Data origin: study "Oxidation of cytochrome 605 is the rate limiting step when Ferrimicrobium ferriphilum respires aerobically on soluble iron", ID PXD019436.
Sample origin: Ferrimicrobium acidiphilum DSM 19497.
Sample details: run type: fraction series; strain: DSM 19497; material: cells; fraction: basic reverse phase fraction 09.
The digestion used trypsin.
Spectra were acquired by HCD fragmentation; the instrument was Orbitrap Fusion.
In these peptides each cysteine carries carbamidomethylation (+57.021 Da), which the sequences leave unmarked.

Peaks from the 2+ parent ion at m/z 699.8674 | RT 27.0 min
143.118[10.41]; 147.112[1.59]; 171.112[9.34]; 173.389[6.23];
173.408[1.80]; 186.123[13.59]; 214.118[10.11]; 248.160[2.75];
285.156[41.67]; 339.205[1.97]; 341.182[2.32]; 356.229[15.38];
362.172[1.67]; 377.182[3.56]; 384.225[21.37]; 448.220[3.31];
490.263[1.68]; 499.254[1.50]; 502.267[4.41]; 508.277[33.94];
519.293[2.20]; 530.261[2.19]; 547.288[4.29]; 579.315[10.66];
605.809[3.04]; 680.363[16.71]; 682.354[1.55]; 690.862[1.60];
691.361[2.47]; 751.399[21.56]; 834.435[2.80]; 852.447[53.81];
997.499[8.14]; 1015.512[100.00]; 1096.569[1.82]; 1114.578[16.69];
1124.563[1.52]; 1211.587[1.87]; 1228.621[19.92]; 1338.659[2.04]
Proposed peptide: AVNVYTATAPYTK
Conf.: firm
Mass error: +0.8 ppm | Intensity explained: 95% | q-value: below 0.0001 | Peptide ends: one end was not made by the enzyme | Order not fixed by the main ion series: A1-V2, P10-Y11
Annotation:
- 143.118: a2
- 147.112: y1
- 171.112: b2
- 186.123: internal VN-CO
- 214.118: internal VN
- 248.160: y2
- 285.156: b3
- 341.182: internal ATAP
- 356.229: a4
- 362.172: internal PYT
- 377.182: internal NVY
- 384.225: b4
- 490.263: y4-H2O
- 499.254: y9-H2O++
- 508.277: y4
- 519.293: a5
- 530.261: b5-NH3
- 547.288: b5
- 579.315: y5
- 605.809: y11-H2O++
- 680.363: y6
- 690.862: p-H2O++
- 691.361: p-H2O++ isotope
- 751.399: y7
- 834.435: y8-H2O
- 852.447: y8
- 997.499: y9-H2O
- 1015.512: y9
- 1096.569: y10-H2O
- 1114.578: y10
- 1211.587: y11-NH3
- 1228.621: y11